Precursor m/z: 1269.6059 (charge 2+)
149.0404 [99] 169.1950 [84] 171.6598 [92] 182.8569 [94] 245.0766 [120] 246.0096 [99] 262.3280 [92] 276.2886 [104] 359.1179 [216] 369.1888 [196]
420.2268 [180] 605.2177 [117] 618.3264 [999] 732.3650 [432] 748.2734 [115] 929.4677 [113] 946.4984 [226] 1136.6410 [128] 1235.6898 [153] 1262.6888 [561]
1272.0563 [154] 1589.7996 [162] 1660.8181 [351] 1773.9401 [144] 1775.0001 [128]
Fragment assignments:
b2: 245.08
b3: 359.12
y3: 420.23
b5-H2O: 605.22
y5: 618.33
y6: 732.37
b7-NH3: 748.27
y8-NH3: 929.47
y8: 946.50
y14: 1589.80
y15: 1660.82
Best hit: DENYTAALADADQTITLNPTWSK (prob. 90%)
Formula: C110H168N28O41 | Calculated monoisotopic mass: 2537.1922 Da | Explained intensity: 59% | Backbone bonds with an ion: 8 of 22 | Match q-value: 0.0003 | Source protein: Stress-induced-phosphoprotein 1 (LOC113497453, A0A7E5VWU5) | Position in protein: 51-73 | Protein's organism: Trichoplusia ni | Observed mass: 2537.197 Da | Residues the ladder does not order: D1-E2, Y4-L8, D10-I15, T16-L17, P19-T20, W21-K23

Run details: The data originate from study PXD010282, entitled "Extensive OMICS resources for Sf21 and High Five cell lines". The study's record names Spodoptera frugiperda and Trichoplusia ni. Proteolysis: trypsin. Charge deconvolution was applied to those fragments whose charge was readable.